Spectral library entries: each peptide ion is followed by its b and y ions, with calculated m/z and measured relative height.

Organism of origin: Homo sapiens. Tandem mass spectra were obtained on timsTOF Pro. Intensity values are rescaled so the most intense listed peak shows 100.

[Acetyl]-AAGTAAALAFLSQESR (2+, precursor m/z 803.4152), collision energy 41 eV
343.161  67 = b4
414.198  100 = b5
485.235  70 = b6
519.252  49 = y4
556.273  39 = b7
606.284  44 = y5
669.357  65 = b8
719.368  65 = y6
740.394  57 = b9
866.437  38 = y7
887.462  34 = b10
937.474  69 = y8
1050.558  21 = y9
1121.595  81 = y10
1192.632  81 = y11
1263.669  20 = y12

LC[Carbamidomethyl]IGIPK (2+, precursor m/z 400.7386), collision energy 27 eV
244.166  42 = y2
274.122  52 = b2
387.206  100 = b3
414.271  23 = y4
444.228  33 = b4
527.355  25 = y5
687.386  27 = y6

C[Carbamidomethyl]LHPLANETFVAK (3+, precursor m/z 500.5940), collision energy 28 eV
317.218  100 = y3
346.681  95 = b6^2
403.703  60 = b7^2
411.181  67 = b3
464.287  76 = y4
508.234  56 = b4
545.301  44 = y10^2
565.334  47 = y5
613.830  87 = y11^2
621.318  65 = b5
692.355  35 = b6
694.377  50 = y6
806.398  20 = b7
808.420  45 = y7
879.457  28 = y8
935.440  42 = b8
992.541  37 = y9
1036.488  12 = b9
1183.556  27 = b10

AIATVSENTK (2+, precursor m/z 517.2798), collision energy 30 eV
357.213  48 = b4
362.203  75 = y3
491.246  46 = y4
578.278  80 = y5
677.346  53 = y6
778.394  49 = y7
849.431  100 = y8

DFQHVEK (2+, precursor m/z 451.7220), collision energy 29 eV
375.224  100 = y3
391.161  8 = b3
512.283  51 = y4
528.220  95 = b4
627.289  79 = b5
640.341  49 = y5
787.410  82 = y6

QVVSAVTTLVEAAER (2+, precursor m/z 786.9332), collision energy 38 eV
327.203  44 = b3
375.199  42 = y3
414.235  10 = b4
446.236  35 = y4
485.272  42 = b5
575.278  47 = y5
584.340  70 = b6
674.347  32 = y6
685.388  8 = b7
786.436  26 = b8
787.431  42 = y7
888.479  27 = y8
899.520  17 = b9
989.526  100 = y9
1088.595  43 = y10
1127.631  20 = b11
1159.632  56 = y11
1246.664  26 = y12
1345.732  68 = y13
1444.801  16 = y14

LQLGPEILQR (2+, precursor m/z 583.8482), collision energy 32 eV
355.234  49 = b3
529.346  61 = y4
658.388  65 = y5
755.441  33 = y6
812.462  100 = y7
925.547  37 = y8